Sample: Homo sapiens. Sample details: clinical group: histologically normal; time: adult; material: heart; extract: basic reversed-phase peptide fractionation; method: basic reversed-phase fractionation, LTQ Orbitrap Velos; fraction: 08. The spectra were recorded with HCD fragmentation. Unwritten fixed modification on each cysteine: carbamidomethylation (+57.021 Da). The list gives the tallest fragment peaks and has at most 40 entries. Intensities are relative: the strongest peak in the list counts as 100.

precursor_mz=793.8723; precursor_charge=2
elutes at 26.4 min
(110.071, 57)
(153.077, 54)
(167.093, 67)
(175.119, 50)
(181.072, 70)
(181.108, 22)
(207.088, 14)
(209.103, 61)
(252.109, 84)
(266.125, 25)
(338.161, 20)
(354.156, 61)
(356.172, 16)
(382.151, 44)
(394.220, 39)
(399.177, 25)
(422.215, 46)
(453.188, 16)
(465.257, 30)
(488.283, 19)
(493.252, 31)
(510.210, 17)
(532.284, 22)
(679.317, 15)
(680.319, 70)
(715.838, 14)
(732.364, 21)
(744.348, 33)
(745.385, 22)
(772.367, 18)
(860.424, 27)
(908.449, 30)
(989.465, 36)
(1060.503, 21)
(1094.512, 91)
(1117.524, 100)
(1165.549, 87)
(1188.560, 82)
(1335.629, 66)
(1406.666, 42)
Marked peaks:
1117.524,y11
252.109,b2
1188.560,y12
181.072,b1
1335.629,y13
110.071,imm H
153.077,a1
175.119,y1
1406.666,y14
989.465,y9
860.424,y8
399.177,b3
532.284,y5
1060.503,y10
732.364,y7
Possible peptides:
1) [Carbamyl]-HAFAGAEQAETAANR [99%]
PTMs: carbamylation on the N-terminus; Formula: C65H99N23O24; Calculated monoisotopic mass: 1585.7233 Da; Explained intensity: 45%; Neutral mass: 1585.730 Da